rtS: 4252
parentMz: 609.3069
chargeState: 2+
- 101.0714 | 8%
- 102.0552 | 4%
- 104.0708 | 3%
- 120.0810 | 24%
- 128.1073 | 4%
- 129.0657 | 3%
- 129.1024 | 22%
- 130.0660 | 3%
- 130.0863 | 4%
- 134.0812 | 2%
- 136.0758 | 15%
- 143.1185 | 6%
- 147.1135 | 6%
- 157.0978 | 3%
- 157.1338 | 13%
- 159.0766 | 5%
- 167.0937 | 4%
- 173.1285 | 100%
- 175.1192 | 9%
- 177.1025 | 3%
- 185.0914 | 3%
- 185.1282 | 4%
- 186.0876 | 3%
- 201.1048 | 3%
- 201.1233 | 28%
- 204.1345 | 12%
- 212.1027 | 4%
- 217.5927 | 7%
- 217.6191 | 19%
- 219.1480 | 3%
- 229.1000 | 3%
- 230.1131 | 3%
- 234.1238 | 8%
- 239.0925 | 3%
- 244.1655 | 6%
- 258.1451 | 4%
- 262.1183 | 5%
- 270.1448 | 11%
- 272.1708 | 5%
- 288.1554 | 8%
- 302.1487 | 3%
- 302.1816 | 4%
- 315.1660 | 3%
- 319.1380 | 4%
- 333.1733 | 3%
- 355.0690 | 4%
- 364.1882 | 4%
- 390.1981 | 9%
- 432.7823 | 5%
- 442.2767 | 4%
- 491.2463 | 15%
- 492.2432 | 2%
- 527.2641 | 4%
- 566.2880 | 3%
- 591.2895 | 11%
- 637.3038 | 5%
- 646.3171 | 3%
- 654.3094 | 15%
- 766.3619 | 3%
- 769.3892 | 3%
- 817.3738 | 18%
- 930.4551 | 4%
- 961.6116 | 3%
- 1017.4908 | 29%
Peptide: SISLYYTGE[Carbamidomethyl]K, probability 0.75
Assignments:
  147.1135 y1 +K
  333.1733 y2 +E[Carbamidomethyl]
  390.1981 y3 +G
  491.2463 y4 +T
  654.3094 y5 +Y
  817.3738 y6 +Y
  930.4551 y7 +L
  1017.4908 y8 +S
  201.1233 b2 +SI
  288.1554 b3 +S
  129.1024 y1-H2O
  130.0863 y1-NH3
  315.1660 y2-H2O
  270.1448 b3-H2O
  173.1285 a2
  159.0766 TG internal
  364.1882 SLY internal
  136.0758 Imm-Y

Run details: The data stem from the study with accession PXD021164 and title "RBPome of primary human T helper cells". Sample: Homo sapiens. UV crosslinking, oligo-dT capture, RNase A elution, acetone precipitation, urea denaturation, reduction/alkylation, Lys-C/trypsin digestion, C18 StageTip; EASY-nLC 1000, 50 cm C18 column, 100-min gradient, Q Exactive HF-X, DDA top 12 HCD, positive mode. The sample: material: CD4+ T helper cells (TH0 culture); treatment: UV crosslinking; extract: oligo-dT RNA interactome capture eluate, RNase treated. Proteins were cut into peptides with trypsin. Fragmentation was carried out by HCD.